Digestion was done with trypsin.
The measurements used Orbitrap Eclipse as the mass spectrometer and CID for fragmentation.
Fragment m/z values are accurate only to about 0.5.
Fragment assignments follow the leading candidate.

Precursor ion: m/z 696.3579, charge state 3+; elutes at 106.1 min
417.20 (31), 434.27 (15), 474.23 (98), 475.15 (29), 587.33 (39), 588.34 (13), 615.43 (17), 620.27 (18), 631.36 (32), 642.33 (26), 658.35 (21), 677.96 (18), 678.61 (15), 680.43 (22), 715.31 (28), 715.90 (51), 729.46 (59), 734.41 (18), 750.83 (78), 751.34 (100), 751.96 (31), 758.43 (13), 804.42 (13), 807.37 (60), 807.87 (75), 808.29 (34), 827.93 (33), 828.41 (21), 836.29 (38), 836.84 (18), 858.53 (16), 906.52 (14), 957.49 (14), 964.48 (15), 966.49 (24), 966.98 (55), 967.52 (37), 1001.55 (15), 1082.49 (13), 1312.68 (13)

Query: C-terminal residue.
Arginine, symbol R.

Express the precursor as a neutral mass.
By the relation M = (m/z − 1.00728) × 3, M is 2086.052 Da.

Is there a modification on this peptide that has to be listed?
Yes, the peptide is modified: a TMTpro tag on the N-terminus.

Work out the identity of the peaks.
417.20 y3 +ELR
474.23 y4 +G
587.33 y5 +I
658.35 y6 +A
729.46 y7 +A
858.53 y8 +E
967.52 b6
1082.49 b7 +D
615.43 b8²⁺ +F
715.31 b10²⁺ +EA
751.34 b11²⁺ +A
807.87 b12²⁺ +I
836.29 b13²⁺ +G
620.27 b3-H2O
475.15 y4 isotope
588.34 y5 isotope

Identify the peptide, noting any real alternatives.
1. [TMTpro]-AFDSLEDFEAAIGELR, 0.99

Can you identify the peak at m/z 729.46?
The ion y7 gives the peak at m/z 729.46; it corresponds to the last 7 residues (AAIGELR), charge 1+.

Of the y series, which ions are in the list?
y3, y4, y5, y6, y7 and y8.